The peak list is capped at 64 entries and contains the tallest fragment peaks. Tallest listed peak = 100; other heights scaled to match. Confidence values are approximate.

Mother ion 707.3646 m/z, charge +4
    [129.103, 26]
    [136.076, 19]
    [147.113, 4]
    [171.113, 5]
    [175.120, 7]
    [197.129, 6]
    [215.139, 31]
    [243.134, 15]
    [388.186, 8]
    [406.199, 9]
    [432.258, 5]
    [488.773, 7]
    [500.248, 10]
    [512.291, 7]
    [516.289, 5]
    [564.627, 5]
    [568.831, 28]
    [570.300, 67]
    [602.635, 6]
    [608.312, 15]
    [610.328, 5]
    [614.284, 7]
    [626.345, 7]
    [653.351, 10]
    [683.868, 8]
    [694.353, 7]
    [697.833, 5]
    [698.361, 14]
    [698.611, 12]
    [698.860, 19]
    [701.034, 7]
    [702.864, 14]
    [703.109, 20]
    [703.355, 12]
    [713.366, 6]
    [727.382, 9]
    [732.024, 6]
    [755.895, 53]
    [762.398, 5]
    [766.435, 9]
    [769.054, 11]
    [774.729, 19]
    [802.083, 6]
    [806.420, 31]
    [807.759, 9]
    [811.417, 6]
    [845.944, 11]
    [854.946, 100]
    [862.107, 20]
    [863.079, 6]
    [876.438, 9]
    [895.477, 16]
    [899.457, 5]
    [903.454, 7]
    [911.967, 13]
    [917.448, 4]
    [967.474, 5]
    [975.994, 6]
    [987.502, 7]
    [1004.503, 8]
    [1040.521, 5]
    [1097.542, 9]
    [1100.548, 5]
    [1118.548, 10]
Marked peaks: 136.076 immonium Y, 175.120 y1, 215.139 a2, 243.134 b2, 388.186 b3-H2O, 406.199 b3, 432.258 y4, 488.773 y9²⁺, 570.300 y16³⁺, 608.312 b11²⁺, 610.328 y11²⁺, 683.868 y12²⁺, 702.864 parent-H2O⁴⁺, 703.109 parent-NH3⁴⁺, 703.355 parent-NH3⁴⁺ M+1, 727.382 y13²⁺, 732.024 y21³⁺, 755.895 y14²⁺, 774.729 y22³⁺, 806.420 y15²⁺, 807.759 y23³⁺, 845.944 y16-H2O²⁺, 854.946 y16²⁺, 862.107 y24³⁺, 876.438 b7, 903.454 y17-NH3²⁺, 911.967 y17²⁺, 917.448 b17-NH3²⁺, 967.474 y19-NH3²⁺, 975.994 y19²⁺, 1004.503 b9, 1040.521 y20²⁺, 1097.542 y21²⁺, 1100.548 b10-H2O, 1118.548 b10
Possible identities:
1. ELYVKNEGANPTGSFKDRGMTVGVTR, 99%
Elemental formula: C121H196N36O40S
Theoretical neutral mass: 2825.4130 Da
Matched intensity: 69%
Protein match: Threonine synthase (thrC, Q6M0Y3)
Species: Methanococcus maripaludis
Residues whose order the peaks leave open: E1-L2, G8-A9, K16-D17, R18-V22, G23-T25

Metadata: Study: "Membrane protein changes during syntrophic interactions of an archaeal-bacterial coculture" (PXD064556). The study's record names Nitratidesulfovibrio vulgaris str. Hildenborough and Methanococcus maripaludis S2. Conditions of this sample: treatment: monoculture; material: whole cells; medium: CCMA medium, anaerobic, 37 °C; time: stationary phase. Digestion of the proteins employed trypsin. Instrument and fragmentation method: Orbitrap Exploris 480, HCD.